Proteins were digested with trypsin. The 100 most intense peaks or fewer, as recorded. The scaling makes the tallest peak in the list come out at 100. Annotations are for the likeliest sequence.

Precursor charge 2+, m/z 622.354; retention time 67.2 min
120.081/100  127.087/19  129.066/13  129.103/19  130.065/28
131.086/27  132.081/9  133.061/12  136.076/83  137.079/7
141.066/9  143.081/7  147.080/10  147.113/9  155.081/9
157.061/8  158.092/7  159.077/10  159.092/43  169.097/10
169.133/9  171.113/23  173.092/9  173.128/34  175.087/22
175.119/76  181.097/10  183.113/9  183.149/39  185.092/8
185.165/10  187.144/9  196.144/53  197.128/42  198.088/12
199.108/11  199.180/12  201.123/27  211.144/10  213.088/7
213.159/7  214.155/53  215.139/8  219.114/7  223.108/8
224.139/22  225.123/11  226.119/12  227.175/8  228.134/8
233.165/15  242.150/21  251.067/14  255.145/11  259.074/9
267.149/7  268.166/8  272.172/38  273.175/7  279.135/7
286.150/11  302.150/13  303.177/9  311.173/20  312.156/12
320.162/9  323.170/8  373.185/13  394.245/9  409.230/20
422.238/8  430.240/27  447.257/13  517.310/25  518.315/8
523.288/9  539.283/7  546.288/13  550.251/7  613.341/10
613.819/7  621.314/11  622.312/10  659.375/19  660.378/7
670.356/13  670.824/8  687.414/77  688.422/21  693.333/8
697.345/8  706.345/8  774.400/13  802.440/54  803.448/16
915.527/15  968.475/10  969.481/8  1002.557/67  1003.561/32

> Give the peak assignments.
175.119 y1; 303.177 y2; 517.310 y4; 687.414 y6; 802.440 y7; 915.527 y8; 1002.557 y9; 242.150 b2; 158.092 y1-NH3; 286.150 y2-NH3; 224.139 b2-H2O; 225.123 b2-NH3; 311.173 b3-H2O; 312.156 b3-NH3; 539.283 b5-H2O; 214.155 a2; 518.315 y4 iso1; 688.422 y6 iso1; 803.448 y7 iso1; 1003.561 y9 iso1

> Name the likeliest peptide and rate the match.
QLSLDGLTLQR
Reliability: 99%
Other contenders: -

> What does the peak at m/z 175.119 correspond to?
The signal at m/z 175.119 is annotated y1: the last residue (R), charge 1+.

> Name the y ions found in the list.
y1, y2, y4, y6, y7, y8 and y9.

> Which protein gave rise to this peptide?
SAM domain-containing protein (PTSG_05259, F2U9X7, Salpingoeca rosetta), residues 304 to 314.